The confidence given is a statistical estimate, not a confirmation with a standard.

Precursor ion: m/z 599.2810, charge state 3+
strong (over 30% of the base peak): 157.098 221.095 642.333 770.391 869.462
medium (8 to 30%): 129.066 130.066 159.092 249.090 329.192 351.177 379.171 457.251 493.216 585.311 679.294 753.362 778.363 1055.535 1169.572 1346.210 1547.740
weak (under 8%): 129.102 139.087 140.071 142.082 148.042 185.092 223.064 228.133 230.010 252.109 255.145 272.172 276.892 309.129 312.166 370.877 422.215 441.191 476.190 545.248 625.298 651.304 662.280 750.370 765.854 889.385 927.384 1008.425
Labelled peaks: 272.17 -> y2, 329.19 -> y3, 457.25 -> y5, 585.31 -> y6, 642.33 -> y7, 770.39 -> y8, 869.46 -> y9, 1055.54 -> y10, 1169.57 -> y11, 1547.74 -> y15, 249.09 -> b2, 927.38 -> b8, 255.15 -> y2-NH3, 312.17 -> y3-NH3, 625.30 -> y7-NH3, 753.36 -> y8-NH3, 765.85 -> y15-NH3++, 185.09 -> b2-CH4SO, 1008.43 -> b9-H2O, 221.10 -> a2, 129.07 -> internal-GA, 228.13 -> internal-VQ, 252.11 -> internal-HN, 309.13 -> internal-GHN, 379.17 -> internal-PSGH, 493.22 -> internal-PSGHN, 679.29 -> internal-PSGHNW, 159.09 -> immonium W
Plausible peptides:
* M(+15.99)TPSGHNWVQGQGAGPR	99%
Mods: oxidation on M1; Theoretical neutral mass: 1794.8220 Da; Mass error: -0.5 ppm; Explained intensity: 81%; Bond coverage: 10 of 16; Observed mass: 1794.821 Da

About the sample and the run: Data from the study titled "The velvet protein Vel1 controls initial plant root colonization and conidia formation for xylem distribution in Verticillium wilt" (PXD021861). The sample is from Verticillium dahliae JR2. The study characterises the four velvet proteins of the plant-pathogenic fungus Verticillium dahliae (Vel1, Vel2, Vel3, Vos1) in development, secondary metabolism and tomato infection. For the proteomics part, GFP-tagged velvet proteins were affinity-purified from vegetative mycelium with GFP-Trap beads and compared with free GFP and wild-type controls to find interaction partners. Digest: trypsin. The instrument was Q Exactive HF. Where isotope peaks gave a fragment's charge, it was converted to its singly charged m/z.